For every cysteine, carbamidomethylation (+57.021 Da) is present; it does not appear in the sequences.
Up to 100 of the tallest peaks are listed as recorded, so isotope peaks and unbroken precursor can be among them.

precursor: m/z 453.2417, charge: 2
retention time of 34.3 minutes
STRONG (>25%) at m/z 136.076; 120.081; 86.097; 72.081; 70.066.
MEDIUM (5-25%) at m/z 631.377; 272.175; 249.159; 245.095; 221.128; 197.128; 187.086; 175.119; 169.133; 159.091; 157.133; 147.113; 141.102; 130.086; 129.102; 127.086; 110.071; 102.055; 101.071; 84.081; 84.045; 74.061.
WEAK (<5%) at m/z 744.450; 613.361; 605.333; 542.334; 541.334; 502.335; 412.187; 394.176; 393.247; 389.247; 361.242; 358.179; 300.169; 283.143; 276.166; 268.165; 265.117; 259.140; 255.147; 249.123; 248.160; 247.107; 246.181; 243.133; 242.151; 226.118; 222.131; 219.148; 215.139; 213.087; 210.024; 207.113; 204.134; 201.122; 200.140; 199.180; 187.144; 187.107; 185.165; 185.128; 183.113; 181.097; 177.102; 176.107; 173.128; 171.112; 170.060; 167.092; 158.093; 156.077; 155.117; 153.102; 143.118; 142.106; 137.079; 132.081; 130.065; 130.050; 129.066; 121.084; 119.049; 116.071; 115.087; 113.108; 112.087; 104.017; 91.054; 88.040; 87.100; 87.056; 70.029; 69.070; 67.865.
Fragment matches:
  147.113 y1
  246.181 y2
  393.247 y3
  249.123 b2
  412.187 b3
  129.102 y1-H2O
  130.086 y1-NH3
  394.176 b3-H2O
  74.061 a1
  221.128 a2
  72.081 imm V
  84.081 imm K-NH3
  120.081 imm F
  136.076 imm Y
  121.084 imm F isotope
  137.079 imm Y isotope
  222.131 a2 isotope
Sequence: TFYTFVK
Conf.: 0.90
Runners-up: none in contention
Modifications: none | Calculated mass: 904.4695 Da | Precursor mass error: -0.7 ppm | Share of listed intensity explained: 38% | Bonds covered: 5 of 6 | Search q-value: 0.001 | Measured neutral mass: 904.469 Da

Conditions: The peptides come from proteins digested with trypsin. Fragmentation was done with HCD.